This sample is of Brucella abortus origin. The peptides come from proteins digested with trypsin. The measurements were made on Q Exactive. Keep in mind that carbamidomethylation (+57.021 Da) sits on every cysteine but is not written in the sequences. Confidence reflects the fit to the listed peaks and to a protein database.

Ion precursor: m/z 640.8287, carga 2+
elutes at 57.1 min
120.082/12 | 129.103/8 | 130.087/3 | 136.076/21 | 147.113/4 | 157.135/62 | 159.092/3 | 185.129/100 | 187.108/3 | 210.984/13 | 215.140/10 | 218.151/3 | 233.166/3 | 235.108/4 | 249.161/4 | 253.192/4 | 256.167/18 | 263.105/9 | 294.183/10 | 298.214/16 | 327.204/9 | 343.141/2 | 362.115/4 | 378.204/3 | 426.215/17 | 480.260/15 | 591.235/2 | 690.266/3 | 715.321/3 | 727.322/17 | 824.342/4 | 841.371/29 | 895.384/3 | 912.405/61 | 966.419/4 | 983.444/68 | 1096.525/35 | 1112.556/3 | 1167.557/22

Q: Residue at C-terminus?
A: The residue is lysine (K).

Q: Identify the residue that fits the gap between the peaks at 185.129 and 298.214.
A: A difference of 113.085 is observed; it matches leucine or isoleucine (L/I), residue mass 113.084.

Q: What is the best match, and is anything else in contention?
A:
#1 IALAANSCWFK, confident

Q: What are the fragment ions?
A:
mz,ion
120.082,imm F
129.103,y1-H2O
130.087,y1-NH3
147.113,y1
157.135,a2
159.092,imm W
185.129,b2
256.167,ALA internal
294.183,y2
298.214,b3
327.204,ALAA internal
362.115,NSC internal
480.260,y3
727.322,y5
824.342,y6-NH3
841.371,y6
895.384,y7-NH3
912.405,y7
966.419,y8-NH3
983.444,y8
1096.525,y9
1167.557,y10

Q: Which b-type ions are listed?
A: b2 and b3.

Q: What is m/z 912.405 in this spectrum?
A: m/z 912.405 is due to y7, that is, the last 7 residues (ANSCWFK), charge 1+.